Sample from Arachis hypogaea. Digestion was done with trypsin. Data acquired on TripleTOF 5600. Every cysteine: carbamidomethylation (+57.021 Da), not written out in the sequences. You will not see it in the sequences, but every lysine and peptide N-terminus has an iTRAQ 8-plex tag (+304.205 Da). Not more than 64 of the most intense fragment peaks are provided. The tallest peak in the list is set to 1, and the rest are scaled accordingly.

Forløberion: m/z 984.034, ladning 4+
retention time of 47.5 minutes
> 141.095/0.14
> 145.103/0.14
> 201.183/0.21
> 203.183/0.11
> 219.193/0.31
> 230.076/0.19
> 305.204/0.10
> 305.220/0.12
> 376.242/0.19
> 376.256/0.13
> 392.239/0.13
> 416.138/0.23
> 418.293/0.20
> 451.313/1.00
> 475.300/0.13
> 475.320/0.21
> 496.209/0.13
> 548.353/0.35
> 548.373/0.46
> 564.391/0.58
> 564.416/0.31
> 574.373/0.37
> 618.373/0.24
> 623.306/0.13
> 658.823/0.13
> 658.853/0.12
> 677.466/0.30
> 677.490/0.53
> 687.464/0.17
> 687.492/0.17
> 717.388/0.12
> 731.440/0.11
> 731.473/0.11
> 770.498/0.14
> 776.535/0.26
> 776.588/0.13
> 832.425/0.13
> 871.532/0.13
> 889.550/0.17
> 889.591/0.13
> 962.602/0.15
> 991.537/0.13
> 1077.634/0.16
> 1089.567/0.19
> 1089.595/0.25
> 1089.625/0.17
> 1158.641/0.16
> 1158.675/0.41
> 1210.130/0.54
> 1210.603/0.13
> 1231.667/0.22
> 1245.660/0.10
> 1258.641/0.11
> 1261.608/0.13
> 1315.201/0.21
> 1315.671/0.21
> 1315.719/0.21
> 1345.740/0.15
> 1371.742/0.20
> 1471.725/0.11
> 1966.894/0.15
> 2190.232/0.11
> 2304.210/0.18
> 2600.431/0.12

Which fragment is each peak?
451.313 y1 +K, 564.391 y2 +I, 677.490 y3 +L, 776.535 y4 +V, 962.602 y6 +GE, 1077.634 y7 +D, 376.256 b1 +A, 475.320 b2 +V, 574.373 b3 +V, 687.464 b4 +I, 889.550 b6 +TT, 1158.675 b9 +PGD, 2304.210 b19, 1210.130 b20^2 +D, 1258.641 b21^2 +P, 1315.201 b22^2 +L, 1371.742 b23^2 +I, 770.498 b5-H2O, 871.532 b6-H2O, 230.076 int ND, 416.138 int NDGE, 305.204 cleaved tag, 1315.719 b22^2 M+1

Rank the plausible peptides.
1. AVVITTPGDPEVLQLHDVDDPLINDGEVLIK 0.99

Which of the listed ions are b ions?
b1, b2, b3, b4, b6, b9, b19, b20, b21, b22 and b23.

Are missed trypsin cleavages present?
No missed sites.